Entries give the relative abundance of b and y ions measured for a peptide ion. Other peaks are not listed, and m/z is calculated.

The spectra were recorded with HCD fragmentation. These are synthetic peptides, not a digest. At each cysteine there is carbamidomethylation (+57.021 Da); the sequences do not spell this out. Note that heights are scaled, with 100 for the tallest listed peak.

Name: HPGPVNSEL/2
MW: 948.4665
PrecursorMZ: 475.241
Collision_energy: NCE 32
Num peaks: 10
132.102 100 y(1)
235.119 75 b(2)
261.145 5 y(2)
292.140 11 b(3)
345.172 6 b(7)^2+
389.193 9 b(4)
488.262 63 b(5)
602.305 56 b(6)
689.337 48 b(7)
818.379 44 b(8)

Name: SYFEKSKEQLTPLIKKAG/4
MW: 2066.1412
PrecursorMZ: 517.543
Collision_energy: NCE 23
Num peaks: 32
147.076 1 y(2)
202.137 1 y(4)^2+
251.103 21 b(2)
258.679 1 y(5)^2+
275.171 2 y(3)
363.747 15 y(7)^2+
398.171 3 b(3)
399.912 1 y(11)^3+
403.266 6 y(4)
414.271 3 y(8)^2+
435.721 1 b(7)^2+
447.894 4 b(11)^3+
470.813 2 y(9)^2+
471.621 3 y(13)^3+
480.245 2 b(12)^3+
500.243 3 b(8)^2+
514.319 8 y(14)^3+
516.350 8 y(5)
527.214 1 b(4)
534.842 3 y(10)^2+
564.272 1 b(9)^2+
599.364 2 y(11)^2+
606.356 100 y(16)^3+
620.814 2 b(10)^2+
629.434 2 y(6)
660.710 3 y(17)^3+
671.338 4 b(11)^2+
706.927 1 y(13)^2+
719.864 1 b(12)^2+
726.487 9 y(7)
776.406 2 b(13)^2+
870.436 1 b(7)

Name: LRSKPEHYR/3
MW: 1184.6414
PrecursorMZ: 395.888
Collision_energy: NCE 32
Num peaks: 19
175.119 62 y(1)
238.124 41 y(3)^2+
270.192 16 b(2)
291.690 12 b(5)^2+
338.182 64 y(2)
351.172 28 y(5)^2+
356.211 3 b(6)^2+
357.224 12 b(3)
415.219 4 y(6)^2+
424.741 26 b(7)^2+
475.241 100 y(3)
485.319 60 b(4)
506.272 5 b(8)^2+
536.786 3 y(8)^2+
582.372 2 b(5)
604.284 48 y(4)
701.337 41 y(5)
711.415 10 b(6)
829.432 3 y(6)

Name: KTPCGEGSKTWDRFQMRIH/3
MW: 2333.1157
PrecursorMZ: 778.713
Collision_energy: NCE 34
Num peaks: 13
156.077 100 y(1)
230.150 7 b(2)
269.161 6 y(2)
494.269 8 y(7)^2+
695.346 6 y(10)^2+
831.420 21 y(13)^2+
831.429 21 y(6)
895.941 8 y(14)^2+
924.452 56 y(15)^2+
987.531 7 y(7)
1004.467 44 y(16)^2+
1052.994 74 y(17)^2+
1090.030 6 b(18)^2+

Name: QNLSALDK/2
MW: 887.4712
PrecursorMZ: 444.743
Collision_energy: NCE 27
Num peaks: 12
147.113 26 y(1)
243.109 11 b(2)
262.140 47 y(2)
323.692 6 y(6)^2+
356.193 5 b(3)
375.224 26 y(3)
380.714 1 y(7)^2+
446.261 56 y(4)
533.293 100 y(5)
646.377 45 y(6)
742.373 2 b(7)
760.420 15 y(7)

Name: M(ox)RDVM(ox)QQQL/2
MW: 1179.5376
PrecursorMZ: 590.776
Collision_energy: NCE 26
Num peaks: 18
132.102 4 y(1)
259.623 1 b(4)^2+
260.160 35 y(2)
304.144 8 b(2)
333.141 13 b(5)^2+
388.219 8 y(3)
397.170 35 b(6)^2+
419.171 7 b(3)
461.199 100 b(7)^2+
516.278 4 y(4)
518.239 39 b(4)
525.229 100 b(8)^2+
663.313 6 y(5)
665.275 95 b(5)
793.333 67 b(6)
877.408 1 y(7)
921.392 90 b(7)
1049.450 8 b(8)

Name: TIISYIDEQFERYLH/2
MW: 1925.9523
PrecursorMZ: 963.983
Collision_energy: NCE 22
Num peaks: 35
156.077 100 y(1)
215.139 39 b(2)
269.161 16 y(2)
328.223 12 b(3)
415.255 10 b(4)
432.224 9 y(3)
561.272 1 y(8)^2+
578.318 8 b(5)
588.325 15 y(4)
675.328 4 y(10)^2+
691.403 4 b(6)
717.368 8 y(5)
748.375 19 b(12)^2+
756.859 9 y(11)^2+
800.376 24 y(12)^2+
806.429 6 b(7)
829.907 7 b(13)^2+
856.918 38 y(13)^2+
864.436 11 y(6)
886.449 2 b(14)^2+
913.460 2 y(14)^2+
935.472 3 b(8)
992.495 11 y(7)
1063.531 2 b(9)
1121.537 16 y(8)
1210.599 2 b(10)
1236.564 26 y(9)
1339.642 1 b(11)
1349.648 16 y(10)
1495.743 5 b(12)
1512.712 7 y(11)
1599.744 15 y(12)
1658.806 6 b(13)
1712.828 4 y(13)
1771.890 30 b(14)

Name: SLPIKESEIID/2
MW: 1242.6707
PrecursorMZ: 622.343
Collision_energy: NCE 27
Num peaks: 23
134.045 5 y(1)
201.123 22 b(2)
247.129 48 y(2)
298.176 3 b(3)
360.213 2 y(3)
411.260 2 b(4)
442.740 4 b(8)^2+
489.255 1 y(4)
499.282 5 b(9)^2+
522.285 100 y(9)^2+
539.355 1 b(5)
555.824 1 b(10)^2+
576.288 1 y(5)
578.827 1 y(10)^2+
668.398 2 b(6)
705.330 1 y(6)
755.430 1 b(7)
833.425 5 y(7)
884.472 19 b(8)
946.509 2 y(8)
997.556 36 b(9)
1043.562 24 y(9)
1110.641 1 b(10)

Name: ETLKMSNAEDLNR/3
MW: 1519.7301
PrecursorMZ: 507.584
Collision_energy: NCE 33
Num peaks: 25
175.119 14 y(1)
201.627 2 y(3)^2+
231.098 3 b(2)
259.140 1 y(4)^2+
289.162 23 y(2)
323.661 1 y(5)^2+
344.182 1 b(3)
359.180 1 y(6)^2+
402.246 44 y(3)
416.201 1 y(7)^2+
472.277 1 b(4)
517.273 100 y(4)
589.285 6 y(10)^2+
603.317 1 b(5)
645.827 4 y(11)^2+
646.315 49 y(5)
690.349 2 b(6)
696.351 1 y(12)^2+
717.353 15 y(6)
804.392 4 b(7)
831.396 3 y(7)
875.429 2 b(8)
918.428 5 y(8)
1049.468 6 y(9)
1177.563 1 y(10)

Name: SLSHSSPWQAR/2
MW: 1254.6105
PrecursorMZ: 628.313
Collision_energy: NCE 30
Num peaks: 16
175.119 12 y(1)
201.123 14 b(2)
246.156 3 y(2)
374.215 3 y(3)
425.214 13 b(4)
484.738 45 y(8)^2+
512.246 14 b(5)
528.255 56 y(9)^2+
560.294 3 y(4)
599.278 9 b(6)
657.347 41 y(5)
744.379 44 y(6)
831.411 100 y(7)
882.410 3 b(8)
968.470 15 y(8)
1055.502 21 y(9)

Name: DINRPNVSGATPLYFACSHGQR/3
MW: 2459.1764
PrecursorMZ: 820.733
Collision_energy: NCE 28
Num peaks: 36
175.119 11 y(1)
229.118 3 b(2)
303.178 3 y(2)
360.199 20 y(3)
372.664 7 y(6)^2+
405.217 3 b(7)^2+
408.182 13 y(7)^2+
448.733 2 b(8)^2+
477.244 7 b(9)^2+
481.717 27 y(8)^2+
497.258 12 y(4)
499.262 10 b(4)
512.762 17 b(10)^2+
563.286 39 b(11)^2+
584.290 17 y(5)
611.812 18 b(12)^2+
619.790 4 y(10)^2+
668.317 100 y(11)^2+
710.358 7 b(6)
718.841 12 y(12)^2+
744.321 44 y(6)
749.886 12 b(14)^2+
754.359 3 y(13)^2+
809.426 14 b(7)
815.358 78 y(7)
823.420 5 b(15)^2+
858.939 4 b(16)^2+
896.458 6 b(8)
953.480 12 b(9)
962.426 69 y(8)
981.468 5 y(18)^2+
1024.517 29 b(10)
1051.000 3 b(19)^2+
1125.565 90 b(11)
1143.540 4 b(21)^2+
1238.573 10 y(10)